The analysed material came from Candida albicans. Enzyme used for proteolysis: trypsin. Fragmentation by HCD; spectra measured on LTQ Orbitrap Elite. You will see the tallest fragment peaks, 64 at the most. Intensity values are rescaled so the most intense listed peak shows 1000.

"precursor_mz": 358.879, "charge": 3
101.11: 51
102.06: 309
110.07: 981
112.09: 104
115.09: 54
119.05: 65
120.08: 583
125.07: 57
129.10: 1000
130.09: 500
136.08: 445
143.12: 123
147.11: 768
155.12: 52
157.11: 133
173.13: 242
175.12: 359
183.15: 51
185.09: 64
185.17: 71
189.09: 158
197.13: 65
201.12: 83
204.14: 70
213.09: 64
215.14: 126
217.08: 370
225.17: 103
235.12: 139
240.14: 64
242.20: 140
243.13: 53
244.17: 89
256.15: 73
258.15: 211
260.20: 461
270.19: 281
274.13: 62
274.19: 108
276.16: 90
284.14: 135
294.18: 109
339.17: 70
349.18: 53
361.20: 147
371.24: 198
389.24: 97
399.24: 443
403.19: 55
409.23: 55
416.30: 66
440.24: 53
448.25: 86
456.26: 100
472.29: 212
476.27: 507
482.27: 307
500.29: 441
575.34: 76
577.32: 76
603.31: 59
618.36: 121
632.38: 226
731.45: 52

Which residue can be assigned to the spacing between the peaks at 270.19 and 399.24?
The residue matching the gap of 129.05 is glutamate (E), residue mass 129.04.

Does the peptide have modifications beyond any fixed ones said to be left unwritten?
No modifications to list.

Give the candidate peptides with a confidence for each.
RIETVSELK
ID confidence: very strong

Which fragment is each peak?
101.11	imm. K
102.06	imm. E
112.09	imm. R-NH3
129.10	y1-H2O
130.09	y1-NH3
147.11	y1
242.20	a2
260.20	y2
270.19	b2
371.24	a3
389.24	y3
399.24	b3
472.29	a4
476.27	y4
482.27	b4-H2O
500.29	b4
575.34	y5

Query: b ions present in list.
b2, b3 and b4.

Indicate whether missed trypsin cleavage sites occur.
Yes, 1; the enzyme did not cut after R1.

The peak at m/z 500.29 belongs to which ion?
Assignment for m/z 500.29: b4, i.e. the first 4 residues (RIET), charge 1+.